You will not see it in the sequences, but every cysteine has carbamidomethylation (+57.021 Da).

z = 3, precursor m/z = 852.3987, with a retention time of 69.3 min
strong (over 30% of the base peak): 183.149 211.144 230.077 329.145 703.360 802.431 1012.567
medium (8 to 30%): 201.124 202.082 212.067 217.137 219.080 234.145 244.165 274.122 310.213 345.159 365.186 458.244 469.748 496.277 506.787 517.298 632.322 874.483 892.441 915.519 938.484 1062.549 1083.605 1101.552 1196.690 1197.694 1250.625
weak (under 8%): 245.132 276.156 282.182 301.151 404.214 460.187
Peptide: DNVMGESMYNSMLAPIVADLQEK (0.99)
Cleavages seen: 13 of 22
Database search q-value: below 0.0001
Measured neutral mass: 2554.174 Da
Order not shown by the fragments: D1-N2, G5-M12, E22-K23
Peaks accounted for:
- 183.149: int PI-CO
- 202.082: a(2)
- 211.144: int PI
- 212.067: b(2)-H2O
- 217.137: int ML-CO
- 219.080: int SM
- 230.077: b(2)
- 245.132: int ML
- 276.156: y(2)
- 282.182: int LAP
- 301.151: a(3)
- 310.213: int PIV
- 329.145: b(3)
- 345.159: int NVM
- 404.214: y(3)
- 460.187: b(4)
- 496.277: int PIVAD
- 506.787: y(9)^2
- 517.298: y(4)
- 632.322: y(5)
- 703.360: y(6)
- 802.431: y(7)
- 915.519: y(8)
- 1012.567: y(9)
- 1083.605: y(10)
- 1196.690: y(11)
- 1197.694: y(11) iso1

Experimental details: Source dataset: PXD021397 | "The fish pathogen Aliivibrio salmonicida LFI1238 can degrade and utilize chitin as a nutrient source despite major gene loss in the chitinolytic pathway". organism=Aliivibrio salmonicida LFI1238. Recorded for this sample: strain: LFI1238; medium: minimal medium with 1% beta-chitin as sole carbon source; time: mid-exponential phase. The digesting enzyme was trypsin. MS/MS on Q Exactive, fragmentation by HCD.